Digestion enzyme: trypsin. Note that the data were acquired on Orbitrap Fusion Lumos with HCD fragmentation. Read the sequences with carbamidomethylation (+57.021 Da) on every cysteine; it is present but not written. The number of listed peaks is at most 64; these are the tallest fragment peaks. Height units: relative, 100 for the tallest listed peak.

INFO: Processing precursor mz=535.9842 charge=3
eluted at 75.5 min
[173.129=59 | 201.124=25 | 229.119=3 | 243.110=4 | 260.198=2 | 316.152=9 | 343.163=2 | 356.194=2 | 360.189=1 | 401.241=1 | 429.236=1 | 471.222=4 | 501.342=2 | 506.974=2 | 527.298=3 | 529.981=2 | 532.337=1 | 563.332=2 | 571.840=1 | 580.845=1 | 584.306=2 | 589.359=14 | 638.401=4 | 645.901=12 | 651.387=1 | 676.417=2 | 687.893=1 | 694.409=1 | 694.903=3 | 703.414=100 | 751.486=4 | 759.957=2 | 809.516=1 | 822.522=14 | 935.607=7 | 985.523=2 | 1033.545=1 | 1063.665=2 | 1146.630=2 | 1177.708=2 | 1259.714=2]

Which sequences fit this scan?
SLDINQIALHQLIK
How sure: 99%

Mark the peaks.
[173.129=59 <a(2)> | 201.124=25 <b(2)> | 229.119=3 <LD internal> | 243.110=4 <NQ internal> | 260.198=2 <y(2)> | 316.152=9 <b(3)> | 343.163=2 <DIN internal> | 356.194=2 <INQ internal> | 360.189=1 <n/a> | 401.241=1 <a(4)> | 429.236=1 <b(4)> | 471.222=4 <DINQ internal> | 501.342=2 <y(4)> | 506.974=2 <y(13)+++> | 527.298=3 <n/a> | 529.981=2 <parent-H2O+++> | 532.337=1 <y(9)++> | 563.332=2 <n/a> | 571.840=1 <n/a> | 580.845=1 <y(10)-NH3++> | 584.306=2 <n/a> | 589.359=14 <y(10)++> | 638.401=4 <y(5)> | 645.901=12 <y(11)++> | 651.387=1 <n/a> | 676.417=2 <n/a> | 687.893=1 <n/a> | 694.409=1 <y(12)-H2O++> | 694.903=3 <y(12)-NH3++> | 703.414=100 <y(12)++> | 751.486=4 <y(6)> | 759.957=2 <y(13)++> | 809.516=1 <n/a> | 822.522=14 <y(7)> | 935.607=7 <y(8)> | 985.523=2 <n/a> | 1033.545=1 <n/a> | 1063.665=2 <y(9)> | 1146.630=2 <n/a> | 1177.708=2 <y(10)> | 1259.714=2 <n/a>]